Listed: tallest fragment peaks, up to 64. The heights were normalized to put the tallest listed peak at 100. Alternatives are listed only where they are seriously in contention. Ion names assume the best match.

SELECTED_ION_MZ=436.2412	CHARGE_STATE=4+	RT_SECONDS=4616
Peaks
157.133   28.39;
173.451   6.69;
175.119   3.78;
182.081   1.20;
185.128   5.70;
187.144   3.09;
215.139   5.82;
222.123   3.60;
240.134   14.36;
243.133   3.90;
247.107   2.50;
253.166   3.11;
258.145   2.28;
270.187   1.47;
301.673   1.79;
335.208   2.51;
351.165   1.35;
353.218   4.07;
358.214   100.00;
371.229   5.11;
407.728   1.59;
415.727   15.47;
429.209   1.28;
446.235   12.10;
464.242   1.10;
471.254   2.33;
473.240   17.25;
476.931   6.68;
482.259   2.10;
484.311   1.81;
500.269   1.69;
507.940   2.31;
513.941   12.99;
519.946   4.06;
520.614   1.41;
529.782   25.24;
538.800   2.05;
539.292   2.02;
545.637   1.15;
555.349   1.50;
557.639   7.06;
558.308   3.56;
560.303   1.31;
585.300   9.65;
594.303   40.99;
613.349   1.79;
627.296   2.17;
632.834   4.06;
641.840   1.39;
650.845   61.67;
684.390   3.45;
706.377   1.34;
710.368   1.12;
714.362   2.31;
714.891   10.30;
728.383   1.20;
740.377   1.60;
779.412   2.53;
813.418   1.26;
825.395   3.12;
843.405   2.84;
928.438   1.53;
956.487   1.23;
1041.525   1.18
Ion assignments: y1 +R at 175.119, y4 +PSS at 446.235, y5^2 +R at 301.673, y6^2 +I at 358.214, y7^2 +D at 415.727, y8^2 +D at 473.240, y9^2 +L at 529.782, y10^2 +E at 594.303, y11^2 +I at 650.845, y12^2 +K at 714.891, y12^3 at 476.931, y13^2 +E at 779.412, y13^3 at 519.946, y14^3 +L at 557.639, b2 +AL at 185.128, b5 +EKI at 555.349, b6 +E at 684.390, y4-NH3 at 429.209, y7-NH3 at 813.418, y8-NH3 at 928.438, y9-NH3 at 1041.525, y11-H2O^2 at 641.840, y12-NH3^2 at 706.377, a2 at 157.133, internal-LE-CO at 215.139, internal-EK-H2O at 240.134, internal-LE at 243.133, internal-EK at 258.145, internal-LEK-H2O at 353.218, internal-LEK at 371.229, internal-LEKI at 484.311, internal-EKIE at 500.269
Putative IDs:
- ALEKIELDDIRPSSR | confident
Elemental formula: C74H128N22O26 | Monoisotopic mass: 1740.9370 Da | Precursor mass error: -0.8 ppm | Cleavages seen: 12 of 14 | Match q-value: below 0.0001 | Precursor neutral mass: 1740.936 Da

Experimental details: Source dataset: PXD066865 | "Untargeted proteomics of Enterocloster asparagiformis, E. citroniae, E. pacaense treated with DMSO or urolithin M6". Sample conditions: material: cell lysate; treatment: vehicle (DMSO); time: 4 h. The proteins underwent trypsin digestion. Measurements were performed with Orbitrap Fusion as the instrument.